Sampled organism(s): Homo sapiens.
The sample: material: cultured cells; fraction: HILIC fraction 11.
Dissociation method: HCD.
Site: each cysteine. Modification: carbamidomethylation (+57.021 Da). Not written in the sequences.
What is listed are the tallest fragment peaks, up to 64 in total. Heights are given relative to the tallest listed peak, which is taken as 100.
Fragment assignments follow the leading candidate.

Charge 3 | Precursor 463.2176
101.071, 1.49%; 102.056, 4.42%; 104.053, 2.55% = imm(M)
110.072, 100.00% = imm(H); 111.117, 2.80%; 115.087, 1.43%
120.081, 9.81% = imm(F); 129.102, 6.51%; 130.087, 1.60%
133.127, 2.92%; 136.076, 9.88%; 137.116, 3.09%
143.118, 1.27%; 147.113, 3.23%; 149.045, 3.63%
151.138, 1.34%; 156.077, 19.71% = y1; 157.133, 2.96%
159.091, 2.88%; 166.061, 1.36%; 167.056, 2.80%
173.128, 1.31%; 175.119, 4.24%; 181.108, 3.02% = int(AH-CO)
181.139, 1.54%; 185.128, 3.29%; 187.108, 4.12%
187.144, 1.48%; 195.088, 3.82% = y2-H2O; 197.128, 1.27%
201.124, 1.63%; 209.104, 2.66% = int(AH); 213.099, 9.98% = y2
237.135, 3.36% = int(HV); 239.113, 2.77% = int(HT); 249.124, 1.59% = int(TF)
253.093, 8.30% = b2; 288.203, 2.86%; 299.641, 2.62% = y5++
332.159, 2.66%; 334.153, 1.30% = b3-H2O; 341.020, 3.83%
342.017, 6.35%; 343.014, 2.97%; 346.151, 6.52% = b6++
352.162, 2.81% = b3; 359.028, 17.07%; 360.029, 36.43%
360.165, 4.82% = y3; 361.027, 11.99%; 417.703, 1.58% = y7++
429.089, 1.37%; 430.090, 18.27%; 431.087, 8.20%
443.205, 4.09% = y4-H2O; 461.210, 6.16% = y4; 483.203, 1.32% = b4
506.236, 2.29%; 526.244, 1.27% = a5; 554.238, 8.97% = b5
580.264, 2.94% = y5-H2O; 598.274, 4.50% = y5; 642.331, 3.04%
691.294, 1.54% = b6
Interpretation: HDVMAHVHTFGH
Confidence: 0.99
Modified residues: none | Formula: C61H86N20O16S | Monoisotopic mass: 1386.6251 Da | Precursor error: +4.2 ppm | Intensity explained: 53% | Bond coverage: 10 of 11 | Order not shown by the fragments: H1-D2